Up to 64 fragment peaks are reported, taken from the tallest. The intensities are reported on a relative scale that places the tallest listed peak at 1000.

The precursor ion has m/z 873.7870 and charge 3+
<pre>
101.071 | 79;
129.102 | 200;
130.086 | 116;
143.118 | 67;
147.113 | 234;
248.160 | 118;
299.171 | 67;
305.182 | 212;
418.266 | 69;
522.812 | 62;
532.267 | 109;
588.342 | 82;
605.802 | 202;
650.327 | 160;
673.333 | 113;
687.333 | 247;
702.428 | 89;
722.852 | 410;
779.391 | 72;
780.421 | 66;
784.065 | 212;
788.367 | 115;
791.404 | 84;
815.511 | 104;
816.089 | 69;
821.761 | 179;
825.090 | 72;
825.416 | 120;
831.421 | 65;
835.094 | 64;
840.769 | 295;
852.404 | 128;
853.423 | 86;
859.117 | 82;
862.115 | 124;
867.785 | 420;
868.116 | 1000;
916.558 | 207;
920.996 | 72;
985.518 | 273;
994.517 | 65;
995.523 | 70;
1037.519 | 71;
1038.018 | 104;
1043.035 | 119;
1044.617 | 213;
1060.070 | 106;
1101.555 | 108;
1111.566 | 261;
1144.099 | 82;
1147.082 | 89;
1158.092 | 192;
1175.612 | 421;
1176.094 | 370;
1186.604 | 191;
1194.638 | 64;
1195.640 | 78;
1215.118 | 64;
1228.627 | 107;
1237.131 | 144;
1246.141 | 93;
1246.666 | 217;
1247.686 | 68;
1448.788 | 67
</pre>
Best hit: VGIGAHDERGAFYAMQTLRQLGTK
P(correct): 99%
Matched intensity: 69%
Cleavages seen: 21 of 23
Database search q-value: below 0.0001
Source protein: Hyalurononglucosaminidase (Amuc_0052, B2ULA9)
Location: 83-106
Protein's organism: Akkermansia muciniphila
Stretches of unproven order: R9-A11
Peaks accounted for: imm(Q) (101.071) | a2 (129.102) | y1-NH3 (130.086) | y1 (147.113) | y2 (248.160) | y3 (305.182) | y4 (418.266) | y9++ (522.812) | b11++ (532.267) | b12++ (605.802) | b7 (650.327) | b13++ (687.333) | y6 (702.428) | b14++ (722.852) | y21+++ (784.065) | b15++ (788.367) | y7 (815.511) | y22+++ (821.761) | y23+++ (840.769) | b16++ (852.404) | prec-H2O+++ (867.785) | prec-NH3+++ (868.116) | y8 (916.558) | y16++ (920.996) | y17++ (985.518) | b19++ (1037.519) | b19++ 13C (1038.018) | y18++ (1043.035) | y9 (1044.617) | b20++ (1101.555) | y19++ (1111.566) | y20++ (1147.082) | b21++ (1158.092) | b22++ (1186.604) | b23++ (1237.131)
Probably co-isolated: AVQGPVTVDVAASYLQK (2+, m/z 873.48): b3 (299.171) | y7 (780.421) | y9 (994.517) | y11 (1194.638) | b13 (1195.640)

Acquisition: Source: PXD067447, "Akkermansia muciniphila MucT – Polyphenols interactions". Biological source: Akkermansia muciniphila ATCC BAA-835. Recorded for this sample: strain: MucT (ATCC BAA-835); material: cells; medium: basal medium; treatment: vehicle control; time: 21 h. Digestion of the proteins employed trypsin. Instrument: Orbitrap Exploris 480; fragmentation: HCD.